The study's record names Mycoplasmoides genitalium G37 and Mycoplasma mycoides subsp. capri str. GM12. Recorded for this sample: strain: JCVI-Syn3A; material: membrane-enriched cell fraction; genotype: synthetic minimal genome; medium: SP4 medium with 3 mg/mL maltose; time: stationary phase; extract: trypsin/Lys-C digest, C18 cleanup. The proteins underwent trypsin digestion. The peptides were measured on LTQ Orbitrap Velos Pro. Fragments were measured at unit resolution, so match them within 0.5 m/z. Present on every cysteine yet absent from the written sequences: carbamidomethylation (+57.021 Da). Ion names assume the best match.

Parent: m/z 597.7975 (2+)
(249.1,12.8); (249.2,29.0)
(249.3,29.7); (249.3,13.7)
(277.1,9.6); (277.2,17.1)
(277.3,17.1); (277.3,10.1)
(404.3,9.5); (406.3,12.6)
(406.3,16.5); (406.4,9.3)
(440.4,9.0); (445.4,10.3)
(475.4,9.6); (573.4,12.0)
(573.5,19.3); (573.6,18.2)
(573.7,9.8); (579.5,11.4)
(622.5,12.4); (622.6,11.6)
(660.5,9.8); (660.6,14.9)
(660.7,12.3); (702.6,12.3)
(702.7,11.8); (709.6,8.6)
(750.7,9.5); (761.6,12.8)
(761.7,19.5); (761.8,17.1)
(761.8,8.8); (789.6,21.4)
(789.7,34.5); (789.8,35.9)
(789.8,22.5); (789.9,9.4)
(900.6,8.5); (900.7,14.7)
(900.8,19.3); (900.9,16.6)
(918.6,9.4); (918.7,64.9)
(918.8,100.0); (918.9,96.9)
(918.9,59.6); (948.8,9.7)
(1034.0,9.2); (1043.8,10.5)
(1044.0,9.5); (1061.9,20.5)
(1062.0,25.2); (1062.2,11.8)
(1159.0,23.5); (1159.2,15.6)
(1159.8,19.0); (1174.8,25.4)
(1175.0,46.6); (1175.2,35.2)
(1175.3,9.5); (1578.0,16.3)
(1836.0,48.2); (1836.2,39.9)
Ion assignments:
445.4 → y(4)
573.5 → y(5)
702.6 → y(6)
789.8 → y(7)
918.8 → y(8)
277.3 → b(2)
406.3 → b(3)
622.5 → b(5)
750.7 → b(6)
948.8 → b(8)
1062.0 → b(9)
900.8 → y(8)-H2O
475.4 → b(4)-H2O
1043.8 → b(9)-H2O
249.3 → a(2)
Candidates: {"YIESEKPTLD": "90%"}
PTMs: none
Formula: C53H83N11O20
Mass error: -1.0 ppm
Intensity explained: 25%
Cleavages seen: 7 of 9
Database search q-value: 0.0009
Source protein: Prolipoprotein (TS59_0547, A0AAE2JTH7)
Residues: 708-717
Residues whose order the peaks leave open: Y1-I2, P7-T8